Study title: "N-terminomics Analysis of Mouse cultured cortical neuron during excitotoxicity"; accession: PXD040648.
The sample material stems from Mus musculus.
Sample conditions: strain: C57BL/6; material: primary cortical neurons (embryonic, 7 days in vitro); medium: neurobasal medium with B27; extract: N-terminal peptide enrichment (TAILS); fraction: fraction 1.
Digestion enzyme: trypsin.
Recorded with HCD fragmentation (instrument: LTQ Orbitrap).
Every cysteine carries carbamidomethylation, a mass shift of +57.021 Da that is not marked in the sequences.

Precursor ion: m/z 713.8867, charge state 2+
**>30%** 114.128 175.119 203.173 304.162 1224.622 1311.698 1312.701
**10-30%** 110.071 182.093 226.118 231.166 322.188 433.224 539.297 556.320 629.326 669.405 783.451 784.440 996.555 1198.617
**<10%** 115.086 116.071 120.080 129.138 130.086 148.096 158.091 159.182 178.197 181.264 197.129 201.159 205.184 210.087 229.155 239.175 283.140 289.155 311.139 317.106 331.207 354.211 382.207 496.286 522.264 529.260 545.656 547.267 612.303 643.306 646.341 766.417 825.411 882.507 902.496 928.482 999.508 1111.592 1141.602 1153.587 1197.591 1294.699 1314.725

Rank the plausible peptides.
[+28.0313]-SLSDNVNLPQGVR (90%)

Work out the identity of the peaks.
* 175.119 = y1
* 331.207 = y3
* 556.320 = y5
* 669.405 = y6
* 783.451 = y7
* 882.507 = y8
* 996.555 = y9
* 1111.592 = y10
* 1198.617 = y11
* 1311.698 = y12
* 116.071 = b1
* 229.155 = b2
* 1153.587 = b11
* 158.091 = y1-NH3
* 539.297 = y5-NH3
* 766.417 = y7-NH3
* 201.159 = a2
* 283.140 = internal PQG
* 382.207 = internal PQGV
* 1312.701 = y12 iso1

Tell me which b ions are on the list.
b1, b2 and b11.

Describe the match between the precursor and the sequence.
Calculated m/z: 713.8861; error: +0.9 ppm.

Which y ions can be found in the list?
y1, y3, y5, y6, y7, y8, y9, y10, y11 and y12.

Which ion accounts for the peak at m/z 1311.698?
m/z 1311.698 represents y12, namely the last 12 residues (LSDNVNLPQGVR), charge 1+.